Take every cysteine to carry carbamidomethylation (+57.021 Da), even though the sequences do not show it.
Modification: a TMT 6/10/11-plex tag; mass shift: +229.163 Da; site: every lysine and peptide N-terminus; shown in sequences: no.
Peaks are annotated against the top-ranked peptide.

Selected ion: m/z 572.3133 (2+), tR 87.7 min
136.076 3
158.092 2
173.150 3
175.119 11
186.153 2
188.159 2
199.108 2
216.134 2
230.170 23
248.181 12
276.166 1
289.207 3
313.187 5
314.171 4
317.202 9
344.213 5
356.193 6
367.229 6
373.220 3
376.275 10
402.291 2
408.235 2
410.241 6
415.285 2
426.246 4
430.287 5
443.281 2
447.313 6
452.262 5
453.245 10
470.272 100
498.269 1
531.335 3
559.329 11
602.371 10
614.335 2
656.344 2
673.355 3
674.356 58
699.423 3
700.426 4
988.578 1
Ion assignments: {"175.119": "y1+ +R", "276.166": "y2+ +T", "373.220": "y3+ +P", "470.272": "y4+ +P", "317.202": "b1+ +S", "430.287": "b2+ +L", "559.329": "b3+ +E", "674.356": "b4+ +D", "158.092": "y1-NH3+", "356.193": "y3-NH3+", "452.262": "y4-H2O+", "453.245": "y4-NH3+", "656.344": "b4-H2O+", "289.207": "a1+", "402.291": "a2+", "531.335": "a3+", "199.108": "internal PT", "230.170": "whole tag"}
Best hit: SLEDPPTR
Estimated probability: 99%
Next best: none
PTMs: only the fixed ones | Molecular formula: C46[13C]4H83N12[15N]O17 | Calculated mass: 1142.6134 Da | Bond coverage: 7 of 7 | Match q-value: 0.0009 | Measured neutral mass: 1142.612 Da | Order not shown by the fragments: none

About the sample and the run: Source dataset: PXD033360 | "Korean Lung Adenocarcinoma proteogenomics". Material from Homo sapiens was analysed. Recorded for this sample: material: lung tissue; clinical group: never-smoker lung adenocarcinoma without EGFR or ALK alteration; extract: tryptic peptides, high-pH reversed-phase fraction, global proteome; fraction: 10. The enzyme used for digestion was trypsin. Precursors were fragmented using HCD; instrument: Q Exactive.